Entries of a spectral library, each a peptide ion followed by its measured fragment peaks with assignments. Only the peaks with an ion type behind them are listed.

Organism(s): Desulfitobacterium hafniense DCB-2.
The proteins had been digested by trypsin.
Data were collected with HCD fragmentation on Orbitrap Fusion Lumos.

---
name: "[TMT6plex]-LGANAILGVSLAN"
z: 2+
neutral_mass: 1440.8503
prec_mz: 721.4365
peaks:
- [133.062, 7, "y1"]
- [171.114, 4, "int. LG"]
- [173.129, 10, "int. SL-CO"]
- [187.072, 7, "y2-NH3"]
- [187.108, 5, "int. VS"]
- [201.124, 9, "int. SL"]
- [204.099, 13, "y2"]
- [226.120, 4, "int. GVS-H2O"]
- [230.171, 19, "intact tag"]
- [244.131, 5, "int. GVS"]
- [471.316, 7, "b3"]
- [585.360, 31, "b4"]
- [628.401, 18, "a5"]
- [656.397, 100, "b5"]
- [741.487, 13, "a6"]
- [769.481, 73, "b6"]
- [882.567, 18, "b7"]
- [939.587, 40, "b8"]
- [1107.680, 20, "b10-H2O"]
Assignment confidence: 0.99